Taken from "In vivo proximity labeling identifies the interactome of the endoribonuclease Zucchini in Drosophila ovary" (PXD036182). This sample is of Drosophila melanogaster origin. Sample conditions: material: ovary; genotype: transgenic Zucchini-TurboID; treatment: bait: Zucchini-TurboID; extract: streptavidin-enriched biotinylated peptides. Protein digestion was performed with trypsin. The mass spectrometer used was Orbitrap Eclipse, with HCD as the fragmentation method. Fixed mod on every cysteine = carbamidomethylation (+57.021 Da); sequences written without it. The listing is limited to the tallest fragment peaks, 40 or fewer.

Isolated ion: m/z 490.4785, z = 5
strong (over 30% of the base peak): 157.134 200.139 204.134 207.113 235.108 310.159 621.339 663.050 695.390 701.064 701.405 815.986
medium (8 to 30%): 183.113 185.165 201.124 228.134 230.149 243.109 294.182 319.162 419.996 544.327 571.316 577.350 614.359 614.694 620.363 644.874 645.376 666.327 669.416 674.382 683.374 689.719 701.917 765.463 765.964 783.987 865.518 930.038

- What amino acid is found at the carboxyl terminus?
  Lysine (K).

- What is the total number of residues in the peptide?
  Number of residues: 22.

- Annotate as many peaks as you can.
  204.134,y2 +GK
319.162,y3 +D
644.874,y11(2+)
765.463,y13(2+) +KI
815.986,y14(2+) +T
544.327,y14(3+)
865.518,y15(2+) +V
577.350,y15(3+)
930.038,y16(2+) +E
620.363,y16(3+)
663.050,y18(3+) +GA
701.064,y19(3+) +N
235.108,b2 +YA
783.987,y14-64(2+)
207.113,a2
183.113,internal VT-18
200.139,internal LN-28
201.124,internal VT
228.134,internal LN
230.149,internal TK
243.109,internal NGA
645.376,y11(2+)+i
701.405,y19(3+)+i
765.964,y13(2+)+i

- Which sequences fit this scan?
  YALNGAEVTKIVM(+15.99)QRLVKVDGK
Posterior probability: 99%